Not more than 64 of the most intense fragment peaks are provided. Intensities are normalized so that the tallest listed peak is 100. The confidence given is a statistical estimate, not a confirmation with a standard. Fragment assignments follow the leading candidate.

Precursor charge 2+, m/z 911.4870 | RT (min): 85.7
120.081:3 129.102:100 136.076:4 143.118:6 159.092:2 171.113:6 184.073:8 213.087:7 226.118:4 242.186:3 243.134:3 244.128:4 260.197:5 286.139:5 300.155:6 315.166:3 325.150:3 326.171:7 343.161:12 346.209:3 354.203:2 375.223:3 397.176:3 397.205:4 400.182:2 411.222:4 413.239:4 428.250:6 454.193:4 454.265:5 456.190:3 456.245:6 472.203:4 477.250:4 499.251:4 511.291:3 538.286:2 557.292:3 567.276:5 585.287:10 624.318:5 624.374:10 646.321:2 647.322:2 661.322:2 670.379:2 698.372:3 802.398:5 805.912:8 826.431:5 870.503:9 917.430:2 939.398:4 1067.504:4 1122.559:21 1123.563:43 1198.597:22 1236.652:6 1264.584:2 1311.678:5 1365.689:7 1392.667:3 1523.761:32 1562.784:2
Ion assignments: 260.197: y2 +KL | 375.223: y3 +D | 538.286: y4 +Y | 802.398: y6 +TY | 917.430: y7 +D | 1198.597: y10 +PAL | 1311.678: y11 +I | 1523.761: y13 +PD | 826.431: y14^2 +K | 171.113: b2 +GL | 511.291: b5 +KPD | 624.374: b6 +I | 1562.784: b14 | 242.186: y2-H2O | 143.118: a2 | 300.155: internal ALD | 326.171: internal PDI | 397.205: internal DIPA | 454.265: internal LKPD | 661.322: internal PALDTY | 136.076: imm. Y
ID: GLKPDIPALDTYYDKL (0.99)
Molecular formula: C85H132N18O26 | Calculated mass: 1820.9560 Da | Precursor mass error: +1.9 ppm | Intensity explained: 29% | Bonds covered: 9 of 15 | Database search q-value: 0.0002 | Protein: Elongation factor 2 (A0A0F7SHF5) | Residues: 819-834 | Order not fixed by the main ion series: G1-L2, P4-D5, P7-L9, T11-Y12, K15-L16
Likely co-fragmented peptide: GDLGIEIPSSQVFMAQK (2+), giving 286.139: b3 | 343.161: b4 | 346.209: y3 | 456.245: b5 | 477.250: y4 | 585.287: b6 | 624.318: y5 | 698.372: b7 | 1122.559: y10

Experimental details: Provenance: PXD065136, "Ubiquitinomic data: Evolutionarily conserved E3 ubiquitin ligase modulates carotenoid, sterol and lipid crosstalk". Species of origin: Phaffia rhodozyma. Digestion of the proteins employed trypsin. MS/MS on Q Exactive HF-X, fragmentation by HCD.